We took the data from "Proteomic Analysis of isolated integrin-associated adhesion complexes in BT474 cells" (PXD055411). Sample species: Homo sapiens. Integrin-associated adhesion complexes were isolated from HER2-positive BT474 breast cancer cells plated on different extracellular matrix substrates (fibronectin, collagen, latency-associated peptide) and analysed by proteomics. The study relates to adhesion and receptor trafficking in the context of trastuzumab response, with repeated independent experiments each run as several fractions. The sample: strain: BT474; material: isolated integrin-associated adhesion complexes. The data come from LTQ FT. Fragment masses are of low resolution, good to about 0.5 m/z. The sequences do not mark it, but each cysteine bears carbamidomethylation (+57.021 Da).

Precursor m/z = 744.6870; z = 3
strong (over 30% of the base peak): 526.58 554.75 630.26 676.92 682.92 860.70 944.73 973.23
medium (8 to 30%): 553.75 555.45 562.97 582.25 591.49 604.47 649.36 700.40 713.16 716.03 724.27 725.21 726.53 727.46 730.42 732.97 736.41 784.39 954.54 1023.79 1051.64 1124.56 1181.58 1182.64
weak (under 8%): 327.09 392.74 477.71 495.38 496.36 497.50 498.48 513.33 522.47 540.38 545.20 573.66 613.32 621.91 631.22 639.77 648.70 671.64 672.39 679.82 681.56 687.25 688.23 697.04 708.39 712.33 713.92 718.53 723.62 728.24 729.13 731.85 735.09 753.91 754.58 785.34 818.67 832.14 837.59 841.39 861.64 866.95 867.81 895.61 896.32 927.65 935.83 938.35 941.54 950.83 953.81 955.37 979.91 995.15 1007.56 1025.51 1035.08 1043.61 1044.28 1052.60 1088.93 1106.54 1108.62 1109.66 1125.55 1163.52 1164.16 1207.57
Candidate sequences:
1. GETGPAGRP[Oxidation]GEVGPP[Oxidation]GPPGP[Oxidation]AGEK[Oxidation] 0.35
2. GETGPAGRP[Oxidation]GEVGPP[Oxidation]GPP[Oxidation]GPAGEK[Oxidation] 0.35
3. GETGPAGRP[Oxidation]GEVGPP[Oxidation]GP[Oxidation]PGPAGEK[Oxidation] 0.20
Too few site-determining ions to place the modification firmly.
Species: Homo sapiens | Observed mass: 2231.039 Da
Peak labels for the leading candidate:
ion	m/z
b6+	513.33
y11++	526.58
b12-H2O++	553.75
y12++	554.75
b12++	562.97
b13-H2O++	582.25
b13++	591.49
y13++	604.47
y20+++	630.26
y21+++	649.36
y22+++	682.92
b8-H2O+	708.39
b16-H2O++	716.03
b16++	725.21
b8+	726.53
b8+ 13C	727.46
y16++	753.91
y8+	784.39
y8+ 13C	785.34
y17++	832.14
y18++	860.70
y20++	944.73
y10+	954.54
y10+ 13C	955.37
y21++	973.23
y22++	1023.79
b11+	1025.51
y11+	1051.64
y11+ 13C	1052.60
b12-H2O+	1106.54
y12+	1108.62
y12+ 13C	1109.66
b12+	1124.56
b12+ 13C	1125.55
b13+	1181.58
b13+ 13C	1182.64
y13+	1207.57